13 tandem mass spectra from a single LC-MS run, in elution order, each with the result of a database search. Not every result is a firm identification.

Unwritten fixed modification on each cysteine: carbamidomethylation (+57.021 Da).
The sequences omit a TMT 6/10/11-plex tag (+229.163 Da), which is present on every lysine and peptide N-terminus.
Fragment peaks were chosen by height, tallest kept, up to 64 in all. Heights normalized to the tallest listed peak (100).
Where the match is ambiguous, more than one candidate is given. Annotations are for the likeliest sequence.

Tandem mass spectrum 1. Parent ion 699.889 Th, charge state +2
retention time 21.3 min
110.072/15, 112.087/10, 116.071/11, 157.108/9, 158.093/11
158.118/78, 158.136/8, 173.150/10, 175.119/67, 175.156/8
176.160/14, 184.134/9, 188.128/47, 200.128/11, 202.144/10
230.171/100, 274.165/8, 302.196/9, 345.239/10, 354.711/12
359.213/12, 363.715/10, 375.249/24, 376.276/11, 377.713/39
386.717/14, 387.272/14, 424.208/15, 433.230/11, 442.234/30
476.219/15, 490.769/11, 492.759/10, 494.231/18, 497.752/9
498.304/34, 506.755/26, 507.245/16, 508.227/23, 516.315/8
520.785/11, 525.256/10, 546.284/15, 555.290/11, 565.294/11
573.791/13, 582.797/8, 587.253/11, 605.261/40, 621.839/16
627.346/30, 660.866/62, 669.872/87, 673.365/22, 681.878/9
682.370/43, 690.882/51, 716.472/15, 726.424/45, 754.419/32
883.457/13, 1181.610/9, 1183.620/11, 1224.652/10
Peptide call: no peptide assigned

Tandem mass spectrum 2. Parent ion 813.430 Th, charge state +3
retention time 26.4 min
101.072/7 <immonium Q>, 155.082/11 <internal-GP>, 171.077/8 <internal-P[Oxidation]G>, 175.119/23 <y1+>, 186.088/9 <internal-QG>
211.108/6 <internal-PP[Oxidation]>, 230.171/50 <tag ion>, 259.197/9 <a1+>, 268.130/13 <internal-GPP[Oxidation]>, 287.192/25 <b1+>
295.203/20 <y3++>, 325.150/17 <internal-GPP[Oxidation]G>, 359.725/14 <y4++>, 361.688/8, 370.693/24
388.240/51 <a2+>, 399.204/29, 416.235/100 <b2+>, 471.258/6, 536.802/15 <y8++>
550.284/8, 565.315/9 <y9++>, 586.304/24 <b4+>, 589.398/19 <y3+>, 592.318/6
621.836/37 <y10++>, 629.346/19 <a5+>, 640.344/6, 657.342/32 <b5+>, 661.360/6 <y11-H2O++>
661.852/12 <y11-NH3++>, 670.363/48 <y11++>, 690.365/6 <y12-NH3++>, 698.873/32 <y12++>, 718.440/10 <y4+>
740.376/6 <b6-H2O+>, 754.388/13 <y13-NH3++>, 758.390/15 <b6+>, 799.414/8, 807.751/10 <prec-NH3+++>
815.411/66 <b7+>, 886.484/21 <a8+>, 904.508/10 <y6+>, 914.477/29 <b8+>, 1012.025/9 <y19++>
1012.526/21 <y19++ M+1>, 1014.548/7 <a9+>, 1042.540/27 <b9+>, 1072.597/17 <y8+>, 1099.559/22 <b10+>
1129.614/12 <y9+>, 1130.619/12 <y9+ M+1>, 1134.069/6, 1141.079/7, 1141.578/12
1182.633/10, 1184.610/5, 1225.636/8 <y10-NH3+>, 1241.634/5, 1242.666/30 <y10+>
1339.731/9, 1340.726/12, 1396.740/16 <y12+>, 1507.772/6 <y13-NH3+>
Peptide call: GEP[Oxidation]GATGVQGPP[Oxidation]GPAGEEGKR (confidence 0.75)

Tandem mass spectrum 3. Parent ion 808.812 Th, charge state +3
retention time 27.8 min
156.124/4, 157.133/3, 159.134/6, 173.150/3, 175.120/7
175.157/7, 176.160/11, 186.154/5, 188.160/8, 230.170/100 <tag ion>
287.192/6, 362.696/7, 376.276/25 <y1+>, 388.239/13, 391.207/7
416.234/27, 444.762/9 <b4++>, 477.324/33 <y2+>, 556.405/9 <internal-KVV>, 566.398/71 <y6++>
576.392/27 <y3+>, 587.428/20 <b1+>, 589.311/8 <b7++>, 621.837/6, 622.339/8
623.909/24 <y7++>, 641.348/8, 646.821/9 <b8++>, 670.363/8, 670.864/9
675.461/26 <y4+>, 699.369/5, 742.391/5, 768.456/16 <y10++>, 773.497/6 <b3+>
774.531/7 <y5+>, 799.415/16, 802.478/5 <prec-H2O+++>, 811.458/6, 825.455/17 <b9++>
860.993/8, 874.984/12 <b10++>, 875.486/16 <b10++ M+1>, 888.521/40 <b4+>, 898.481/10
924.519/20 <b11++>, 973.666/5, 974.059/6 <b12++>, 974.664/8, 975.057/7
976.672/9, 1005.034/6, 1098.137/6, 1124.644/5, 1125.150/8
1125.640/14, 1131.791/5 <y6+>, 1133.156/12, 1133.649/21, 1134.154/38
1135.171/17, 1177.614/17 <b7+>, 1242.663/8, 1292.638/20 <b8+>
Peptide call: KGEDSSDDKVVVTK via the M+1 peak (confidence 0.99)

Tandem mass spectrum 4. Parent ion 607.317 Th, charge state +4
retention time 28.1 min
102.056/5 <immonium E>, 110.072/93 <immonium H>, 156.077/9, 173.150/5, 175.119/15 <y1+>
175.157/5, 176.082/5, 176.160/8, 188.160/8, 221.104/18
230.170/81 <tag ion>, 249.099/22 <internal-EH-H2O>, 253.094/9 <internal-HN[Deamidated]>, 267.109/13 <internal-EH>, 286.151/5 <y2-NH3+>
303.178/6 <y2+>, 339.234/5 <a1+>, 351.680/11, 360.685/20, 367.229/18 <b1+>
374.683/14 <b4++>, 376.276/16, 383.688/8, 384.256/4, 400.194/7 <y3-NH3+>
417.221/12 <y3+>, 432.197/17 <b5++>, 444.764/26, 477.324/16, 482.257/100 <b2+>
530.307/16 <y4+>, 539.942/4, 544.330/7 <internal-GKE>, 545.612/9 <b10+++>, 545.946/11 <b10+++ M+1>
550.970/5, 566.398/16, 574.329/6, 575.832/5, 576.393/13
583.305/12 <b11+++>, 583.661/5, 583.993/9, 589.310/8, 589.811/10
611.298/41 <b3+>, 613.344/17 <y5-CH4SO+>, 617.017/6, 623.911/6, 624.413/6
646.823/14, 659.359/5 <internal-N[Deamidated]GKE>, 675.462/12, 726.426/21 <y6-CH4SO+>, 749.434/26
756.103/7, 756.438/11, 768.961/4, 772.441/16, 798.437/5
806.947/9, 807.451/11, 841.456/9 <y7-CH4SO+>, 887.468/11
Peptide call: HDEHN[Deamidated]GKELDLM[Oxidation]INQR via the M+2 peak (confidence 0.90)

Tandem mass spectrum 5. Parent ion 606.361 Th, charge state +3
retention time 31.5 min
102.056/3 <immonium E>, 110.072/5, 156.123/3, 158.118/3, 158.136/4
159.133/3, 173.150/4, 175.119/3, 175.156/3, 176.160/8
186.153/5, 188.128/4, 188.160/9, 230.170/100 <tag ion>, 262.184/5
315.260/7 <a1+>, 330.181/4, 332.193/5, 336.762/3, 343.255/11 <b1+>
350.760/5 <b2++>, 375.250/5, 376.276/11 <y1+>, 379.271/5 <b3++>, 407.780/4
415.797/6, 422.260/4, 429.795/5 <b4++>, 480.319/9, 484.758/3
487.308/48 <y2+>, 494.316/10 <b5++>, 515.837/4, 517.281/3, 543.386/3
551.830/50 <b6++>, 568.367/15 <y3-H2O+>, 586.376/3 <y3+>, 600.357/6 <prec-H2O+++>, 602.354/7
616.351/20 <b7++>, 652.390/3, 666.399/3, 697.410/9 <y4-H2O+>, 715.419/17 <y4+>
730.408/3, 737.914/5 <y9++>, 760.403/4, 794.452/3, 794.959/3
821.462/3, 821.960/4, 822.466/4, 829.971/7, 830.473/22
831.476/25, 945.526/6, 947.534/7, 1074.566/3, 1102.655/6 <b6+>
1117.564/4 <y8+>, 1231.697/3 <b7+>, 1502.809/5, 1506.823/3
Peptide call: LKGTEDEVE[Dehydrated]K (confidence 0.90)

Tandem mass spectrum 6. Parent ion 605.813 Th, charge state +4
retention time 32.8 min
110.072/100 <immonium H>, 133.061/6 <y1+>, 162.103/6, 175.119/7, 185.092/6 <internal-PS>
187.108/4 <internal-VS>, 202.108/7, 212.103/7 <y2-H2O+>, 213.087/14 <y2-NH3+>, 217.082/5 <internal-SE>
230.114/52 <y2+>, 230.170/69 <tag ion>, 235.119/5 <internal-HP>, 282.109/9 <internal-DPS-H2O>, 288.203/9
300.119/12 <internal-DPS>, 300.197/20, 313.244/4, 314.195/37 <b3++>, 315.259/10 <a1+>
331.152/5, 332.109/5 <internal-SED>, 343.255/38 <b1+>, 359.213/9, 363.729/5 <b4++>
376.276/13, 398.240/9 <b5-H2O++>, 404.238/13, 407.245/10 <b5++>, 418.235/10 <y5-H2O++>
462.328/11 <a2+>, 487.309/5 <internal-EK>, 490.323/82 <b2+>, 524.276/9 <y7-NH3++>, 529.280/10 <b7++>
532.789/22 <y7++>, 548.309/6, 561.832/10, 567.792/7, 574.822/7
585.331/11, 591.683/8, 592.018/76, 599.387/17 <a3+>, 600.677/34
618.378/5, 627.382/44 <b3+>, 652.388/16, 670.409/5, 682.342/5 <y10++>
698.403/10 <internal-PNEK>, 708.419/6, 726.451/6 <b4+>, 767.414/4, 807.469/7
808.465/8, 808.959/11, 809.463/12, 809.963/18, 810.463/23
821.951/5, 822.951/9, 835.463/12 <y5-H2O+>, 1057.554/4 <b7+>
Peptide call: LFHVSEDPSDPNEKHPN (confidence 0.99)

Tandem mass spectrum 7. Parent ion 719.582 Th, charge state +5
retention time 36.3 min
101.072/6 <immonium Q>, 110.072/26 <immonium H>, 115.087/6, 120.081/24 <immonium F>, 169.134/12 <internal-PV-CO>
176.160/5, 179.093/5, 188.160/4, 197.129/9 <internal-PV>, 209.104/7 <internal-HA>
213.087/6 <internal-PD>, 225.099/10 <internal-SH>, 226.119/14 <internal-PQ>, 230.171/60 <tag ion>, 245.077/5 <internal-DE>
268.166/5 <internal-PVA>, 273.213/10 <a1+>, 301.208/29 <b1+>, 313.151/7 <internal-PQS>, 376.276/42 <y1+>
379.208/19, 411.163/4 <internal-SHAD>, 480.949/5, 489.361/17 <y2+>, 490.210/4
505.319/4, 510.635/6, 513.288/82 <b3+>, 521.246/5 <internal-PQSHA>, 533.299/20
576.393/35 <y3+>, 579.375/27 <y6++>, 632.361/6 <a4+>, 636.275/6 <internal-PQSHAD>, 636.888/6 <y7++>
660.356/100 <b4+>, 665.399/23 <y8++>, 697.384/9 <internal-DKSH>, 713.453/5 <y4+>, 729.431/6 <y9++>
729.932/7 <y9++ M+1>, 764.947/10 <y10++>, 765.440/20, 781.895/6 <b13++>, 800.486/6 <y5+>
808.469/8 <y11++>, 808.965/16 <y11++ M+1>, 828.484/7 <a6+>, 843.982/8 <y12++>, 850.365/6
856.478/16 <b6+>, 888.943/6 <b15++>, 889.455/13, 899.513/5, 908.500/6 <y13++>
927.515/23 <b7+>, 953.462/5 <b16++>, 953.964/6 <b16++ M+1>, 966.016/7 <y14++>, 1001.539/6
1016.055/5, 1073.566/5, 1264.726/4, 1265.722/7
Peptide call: APDFPVAPQSHADVDEASAQGDKSHSIK via the M+2 peak (confidence 0.99)

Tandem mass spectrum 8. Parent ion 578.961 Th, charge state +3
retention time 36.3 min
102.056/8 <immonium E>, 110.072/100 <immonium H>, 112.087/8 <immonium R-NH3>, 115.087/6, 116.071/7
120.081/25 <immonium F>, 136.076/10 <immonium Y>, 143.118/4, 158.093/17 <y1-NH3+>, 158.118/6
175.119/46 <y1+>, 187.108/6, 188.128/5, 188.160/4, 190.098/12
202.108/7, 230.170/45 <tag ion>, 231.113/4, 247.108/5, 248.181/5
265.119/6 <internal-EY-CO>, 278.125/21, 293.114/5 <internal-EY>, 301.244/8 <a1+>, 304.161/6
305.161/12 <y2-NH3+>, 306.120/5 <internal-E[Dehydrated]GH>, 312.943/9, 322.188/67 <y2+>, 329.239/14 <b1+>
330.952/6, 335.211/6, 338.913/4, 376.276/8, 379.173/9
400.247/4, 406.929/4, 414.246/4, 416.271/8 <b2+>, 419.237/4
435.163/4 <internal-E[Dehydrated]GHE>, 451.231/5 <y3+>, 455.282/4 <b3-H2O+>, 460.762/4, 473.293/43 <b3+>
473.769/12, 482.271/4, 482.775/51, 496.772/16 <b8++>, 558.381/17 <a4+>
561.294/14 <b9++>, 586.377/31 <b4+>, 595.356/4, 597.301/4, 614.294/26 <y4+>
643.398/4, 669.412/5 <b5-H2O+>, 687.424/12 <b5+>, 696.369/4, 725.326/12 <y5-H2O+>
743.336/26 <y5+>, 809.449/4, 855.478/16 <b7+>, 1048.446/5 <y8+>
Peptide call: VSGLTE[Dehydrated]GHEYEFR (confidence 0.80); alternatively VSGLT[Dehydrated]EGHEYEFR (confidence 0.10)

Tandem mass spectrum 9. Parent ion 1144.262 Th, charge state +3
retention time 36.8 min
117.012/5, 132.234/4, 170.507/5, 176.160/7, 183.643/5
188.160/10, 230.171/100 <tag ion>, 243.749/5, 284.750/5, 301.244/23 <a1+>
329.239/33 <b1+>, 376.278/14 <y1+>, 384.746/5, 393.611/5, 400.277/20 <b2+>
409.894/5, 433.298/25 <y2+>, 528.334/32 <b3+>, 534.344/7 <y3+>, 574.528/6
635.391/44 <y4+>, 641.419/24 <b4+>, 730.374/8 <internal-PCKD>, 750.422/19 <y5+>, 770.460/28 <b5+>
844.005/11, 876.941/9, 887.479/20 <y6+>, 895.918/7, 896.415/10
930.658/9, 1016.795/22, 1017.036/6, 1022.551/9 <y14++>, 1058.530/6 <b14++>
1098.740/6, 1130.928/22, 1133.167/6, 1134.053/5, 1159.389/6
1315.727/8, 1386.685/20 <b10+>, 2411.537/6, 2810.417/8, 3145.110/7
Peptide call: VAQLEAQCQEPCKDSVQIHDTTGK via the M+1 peak (confidence 0.98)

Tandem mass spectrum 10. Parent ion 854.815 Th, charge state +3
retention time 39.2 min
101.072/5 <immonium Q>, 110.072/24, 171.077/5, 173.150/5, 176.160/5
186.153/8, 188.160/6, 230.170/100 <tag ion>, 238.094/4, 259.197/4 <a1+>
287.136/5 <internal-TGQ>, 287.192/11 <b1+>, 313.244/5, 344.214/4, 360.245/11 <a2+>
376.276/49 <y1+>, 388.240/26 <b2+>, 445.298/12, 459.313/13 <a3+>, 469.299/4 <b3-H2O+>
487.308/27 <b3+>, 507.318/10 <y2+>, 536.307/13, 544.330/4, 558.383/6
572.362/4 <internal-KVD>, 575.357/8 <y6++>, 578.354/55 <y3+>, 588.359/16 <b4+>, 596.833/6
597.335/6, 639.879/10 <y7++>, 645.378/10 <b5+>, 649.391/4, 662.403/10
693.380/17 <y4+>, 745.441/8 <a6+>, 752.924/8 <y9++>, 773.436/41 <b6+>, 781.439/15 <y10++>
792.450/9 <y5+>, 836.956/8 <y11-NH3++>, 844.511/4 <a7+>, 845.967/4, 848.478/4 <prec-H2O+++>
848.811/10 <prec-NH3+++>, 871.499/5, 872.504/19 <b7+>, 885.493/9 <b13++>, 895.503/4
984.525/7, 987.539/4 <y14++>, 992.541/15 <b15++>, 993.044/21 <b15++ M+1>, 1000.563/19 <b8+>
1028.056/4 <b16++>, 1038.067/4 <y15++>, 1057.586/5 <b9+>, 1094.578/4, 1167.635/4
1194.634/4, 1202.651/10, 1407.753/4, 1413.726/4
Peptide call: GTVTGQVQGPEEKVDAMK via the M+1 peak (confidence 0.99)

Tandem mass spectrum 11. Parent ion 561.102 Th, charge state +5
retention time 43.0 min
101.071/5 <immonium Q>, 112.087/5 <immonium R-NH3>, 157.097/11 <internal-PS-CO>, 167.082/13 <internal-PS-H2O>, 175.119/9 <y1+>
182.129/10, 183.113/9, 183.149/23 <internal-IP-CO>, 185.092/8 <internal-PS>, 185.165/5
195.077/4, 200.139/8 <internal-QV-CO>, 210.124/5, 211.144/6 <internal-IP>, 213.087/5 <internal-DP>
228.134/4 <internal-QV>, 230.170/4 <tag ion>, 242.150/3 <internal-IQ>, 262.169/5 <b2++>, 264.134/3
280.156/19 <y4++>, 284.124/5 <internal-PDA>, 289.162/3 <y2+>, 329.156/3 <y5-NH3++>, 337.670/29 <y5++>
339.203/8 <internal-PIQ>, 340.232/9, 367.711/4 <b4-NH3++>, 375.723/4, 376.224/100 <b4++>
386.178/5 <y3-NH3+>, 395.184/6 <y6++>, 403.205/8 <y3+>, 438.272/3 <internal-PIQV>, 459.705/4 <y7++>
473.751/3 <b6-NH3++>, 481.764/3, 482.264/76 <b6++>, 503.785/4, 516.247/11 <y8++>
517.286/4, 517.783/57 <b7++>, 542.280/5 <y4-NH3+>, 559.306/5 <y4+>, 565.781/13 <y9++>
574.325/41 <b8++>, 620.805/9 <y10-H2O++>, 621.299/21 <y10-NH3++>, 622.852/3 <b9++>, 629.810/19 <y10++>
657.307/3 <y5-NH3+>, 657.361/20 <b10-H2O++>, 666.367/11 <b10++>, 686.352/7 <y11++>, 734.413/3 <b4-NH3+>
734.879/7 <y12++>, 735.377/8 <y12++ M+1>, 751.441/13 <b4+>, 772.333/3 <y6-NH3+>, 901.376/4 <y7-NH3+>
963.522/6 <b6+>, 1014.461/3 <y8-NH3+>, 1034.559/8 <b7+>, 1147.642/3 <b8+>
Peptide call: HRIDPDAIPSPIQVIEDDRNNR via the M+2 peak (confidence 0.99)

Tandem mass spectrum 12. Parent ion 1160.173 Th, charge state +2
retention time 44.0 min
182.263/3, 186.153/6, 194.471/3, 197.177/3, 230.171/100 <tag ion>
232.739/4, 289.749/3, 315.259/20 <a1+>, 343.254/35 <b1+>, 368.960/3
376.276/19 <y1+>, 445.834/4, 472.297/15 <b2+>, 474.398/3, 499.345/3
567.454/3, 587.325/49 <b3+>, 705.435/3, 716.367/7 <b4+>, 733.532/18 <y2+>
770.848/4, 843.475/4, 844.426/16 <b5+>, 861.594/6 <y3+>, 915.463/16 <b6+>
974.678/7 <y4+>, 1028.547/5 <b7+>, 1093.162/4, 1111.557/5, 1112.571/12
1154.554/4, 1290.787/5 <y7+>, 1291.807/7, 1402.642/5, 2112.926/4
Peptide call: IEDEQALGMQLQKK via the M+1 peak (confidence 0.99)

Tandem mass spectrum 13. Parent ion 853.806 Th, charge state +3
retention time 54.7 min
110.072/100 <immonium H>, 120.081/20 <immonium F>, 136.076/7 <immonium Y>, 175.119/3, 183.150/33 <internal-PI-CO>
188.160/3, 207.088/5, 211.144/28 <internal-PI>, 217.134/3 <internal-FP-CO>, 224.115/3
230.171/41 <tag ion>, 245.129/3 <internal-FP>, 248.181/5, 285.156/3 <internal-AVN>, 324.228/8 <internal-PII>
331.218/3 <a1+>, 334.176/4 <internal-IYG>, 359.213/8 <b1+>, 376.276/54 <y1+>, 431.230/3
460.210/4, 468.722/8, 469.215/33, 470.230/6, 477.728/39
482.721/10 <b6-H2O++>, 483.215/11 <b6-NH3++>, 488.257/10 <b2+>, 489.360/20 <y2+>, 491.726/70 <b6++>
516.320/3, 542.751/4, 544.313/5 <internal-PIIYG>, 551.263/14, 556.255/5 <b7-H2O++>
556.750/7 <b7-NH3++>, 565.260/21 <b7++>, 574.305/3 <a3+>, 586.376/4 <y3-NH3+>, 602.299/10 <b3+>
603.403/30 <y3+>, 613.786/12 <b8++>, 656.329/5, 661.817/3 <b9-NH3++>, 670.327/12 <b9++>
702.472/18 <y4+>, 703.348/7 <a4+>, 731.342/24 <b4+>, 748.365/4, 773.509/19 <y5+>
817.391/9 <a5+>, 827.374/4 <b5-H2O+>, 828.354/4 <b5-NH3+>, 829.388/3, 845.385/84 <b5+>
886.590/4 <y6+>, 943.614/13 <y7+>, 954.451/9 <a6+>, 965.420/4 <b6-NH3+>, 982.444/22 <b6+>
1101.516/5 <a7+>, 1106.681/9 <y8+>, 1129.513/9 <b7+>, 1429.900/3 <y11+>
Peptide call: EENENHFPIIYGIAVNIK via the M+1 peak (confidence 0.99)

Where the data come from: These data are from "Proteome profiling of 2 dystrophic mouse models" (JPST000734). Origin (species): Mus musculus. Sample details: strain: C57BL/6 background; material: tibialis anterior muscle; health: mixed: healthy and Duchenne muscular dystrophy models; time: 16 weeks of age; multiplexed genotypes: wild type, mdx, mdx52 (3 mice each); fraction: IEF fraction 65. Peptides were produced with trypsin as the protease. The peptide ions were fragmented by HCD; the mass spectrometer was Q Exactive.